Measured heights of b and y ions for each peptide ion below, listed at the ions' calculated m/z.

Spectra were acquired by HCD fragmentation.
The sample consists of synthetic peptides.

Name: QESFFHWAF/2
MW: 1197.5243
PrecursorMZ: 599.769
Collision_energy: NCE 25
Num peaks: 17
166.086 100 y1
237.123 24 y2
258.108 22 b2
388.672 5 b6(2+)
423.203 17 y3
427.703 10 y6(2+)
471.219 17 y7(2+)
481.711 11 b7(2+)
517.230 19 b8(2+)
560.262 21 y4
707.330 39 y5
776.336 28 b6
854.398 16 y6
941.430 49 y7
962.416 7 b7
1033.453 6 b8
1070.473 10 y8

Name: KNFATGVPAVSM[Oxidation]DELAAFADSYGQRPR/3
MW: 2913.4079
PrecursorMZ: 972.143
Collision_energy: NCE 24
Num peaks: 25
175.119 2 y1
272.172 2 y2
390.214 6 b3
432.228 24 y7(2+)
461.251 9 b4
562.298 10 b5
619.320 3 b6
718.388 57 b7
790.894 8 y14(2+)
848.408 1 y15(2+)
863.448 4 y7
965.442 5 y17(2+)
985.547 2 b10
1014.976 2 y18(2+)
1050.494 2 y19(2+)
1099.021 100 y20(2+)
1148.555 4 y21(2+)
1177.066 18 y22(2+)
1196.581 6 y10
1227.589 17 y23(2+)
1263.108 8 y24(2+)
1334.641 1 b13
1336.642 8 y25(2+)
1338.655 1 y12
1393.664 7 y26(2+)

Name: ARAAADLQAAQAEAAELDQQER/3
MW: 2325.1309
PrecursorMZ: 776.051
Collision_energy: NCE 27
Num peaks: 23
175.119 20 y1
335.188 17 b7(2+)
399.217 28 b8(2+)
432.220 30 y3
434.735 69 b9(2+)
470.254 35 b10(2+)
534.283 29 b11(2+)
560.279 40 y4
569.802 79 b12(2+)
634.323 47 b13(2+)
669.842 36 b14(2+)
675.306 100 y5
694.326 21 y12(2+)
705.360 36 b15(2+)
788.390 65 y6
797.426 64 b8
868.464 30 b9
917.432 91 y7
939.501 71 b10
988.469 98 y8
1188.549 50 y10
1259.586 33 y11
1267.639 28 b13

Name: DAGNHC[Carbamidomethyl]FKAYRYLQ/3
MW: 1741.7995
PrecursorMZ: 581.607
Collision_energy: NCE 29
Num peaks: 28
147.076 39 y1
187.071 33 b2
244.093 7 b3
260.160 5 y2
328.116 1 b6(2+)
358.136 3 b4
407.216 2 y6(2+)
423.224 1 y3
465.698 4 b8(2+)
471.264 9 y7(2+)
495.195 5 b5
501.217 10 b9(2+)
544.798 3 y8(2+)
579.325 9 y4
624.813 16 y9(2+)
655.225 8 b6
660.799 4 b11(2+)
693.343 34 y10(2+)
742.388 34 y5
750.364 15 y11(2+)
778.875 100 y12(2+)
798.872 27 b13(2+)
802.294 13 b7
813.425 53 y6
930.389 2 b8
941.520 8 y7
1088.589 4 y8
1248.619 3 y9

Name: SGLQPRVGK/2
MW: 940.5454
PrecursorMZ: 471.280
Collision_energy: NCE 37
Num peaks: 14
145.061 7 b2
147.113 12 y1
204.134 4 y2
258.145 15 b3
303.203 3 y3
386.203 1 b4
427.764 2 y8(2+)
459.304 3 y4
556.357 100 y5
639.357 2 b6
684.415 29 y6
795.447 2 b8
797.499 6 y7
854.521 2 y8

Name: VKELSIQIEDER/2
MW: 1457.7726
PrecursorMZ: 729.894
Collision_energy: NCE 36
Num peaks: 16
175.119 26 y1
228.171 28 b2
304.162 100 y2
357.213 31 b3
419.188 15 y3
470.297 5 b4
548.231 11 y4
557.329 5 b5
661.315 21 y5
670.413 1 b6
680.359 12 y11(2+)
789.374 36 y6
902.458 31 y7
989.490 97 y8
1102.574 72 y9
1231.616 92 y10